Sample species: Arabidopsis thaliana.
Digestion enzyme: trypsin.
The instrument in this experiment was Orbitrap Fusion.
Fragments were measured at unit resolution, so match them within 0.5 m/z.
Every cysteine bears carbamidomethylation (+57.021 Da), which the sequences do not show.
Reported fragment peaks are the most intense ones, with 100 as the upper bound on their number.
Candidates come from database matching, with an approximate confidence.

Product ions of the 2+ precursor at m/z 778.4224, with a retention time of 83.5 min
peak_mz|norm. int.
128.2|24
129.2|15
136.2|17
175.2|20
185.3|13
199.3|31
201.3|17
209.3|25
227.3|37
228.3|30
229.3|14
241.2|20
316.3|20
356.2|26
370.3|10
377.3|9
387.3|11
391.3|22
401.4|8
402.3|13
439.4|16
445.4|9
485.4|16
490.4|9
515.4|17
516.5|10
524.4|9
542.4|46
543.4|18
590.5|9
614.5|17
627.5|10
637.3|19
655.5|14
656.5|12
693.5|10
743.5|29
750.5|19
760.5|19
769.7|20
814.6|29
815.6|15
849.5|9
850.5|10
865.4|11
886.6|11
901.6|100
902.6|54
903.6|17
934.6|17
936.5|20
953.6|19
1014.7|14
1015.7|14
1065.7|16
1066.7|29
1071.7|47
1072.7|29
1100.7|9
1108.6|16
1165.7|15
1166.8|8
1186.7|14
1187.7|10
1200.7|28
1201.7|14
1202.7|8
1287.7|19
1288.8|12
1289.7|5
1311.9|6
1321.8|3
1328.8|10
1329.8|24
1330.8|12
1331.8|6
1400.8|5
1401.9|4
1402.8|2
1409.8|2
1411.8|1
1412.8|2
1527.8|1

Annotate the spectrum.
a1 (128.2); y1 (175.2); a2 (199.3); b2-H2O (209.3); b2 (227.3); b3 (356.2); y3 (402.3); b4 (485.4); y4 (515.4); b5 (542.4); b5 isotope (543.4); y5 (614.5); a6 (627.5); b6-H2O (637.3); b6 (655.5); y6 (743.5); precursor-H2O^2+ (769.7); y7 (814.6); y7 isotope (815.6); y8 (901.6); y8 isotope (902.6); y9 (1014.7); y10 (1071.7); y10 isotope (1072.7); y11 (1200.7); y11 isotope (1201.7); y12-H2O (1311.9); y12 (1329.8); y12 isotope (1330.8); y13 (1400.8); y13 isotope (1401.9)

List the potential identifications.
(+42.01)-LAEEGISAEVINLR (probable, 85%)

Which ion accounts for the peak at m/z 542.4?
The peak at m/z 542.4 is b5: the first 5 residues (LAEEG), charge 1+.

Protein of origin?
Pyruvate dehydrogenase E1 component subunit beta-1, mitochondrial (PDH2, Q38799), residues 259 to 272; the same sequence is also encoded elsewhere (other genes: 1).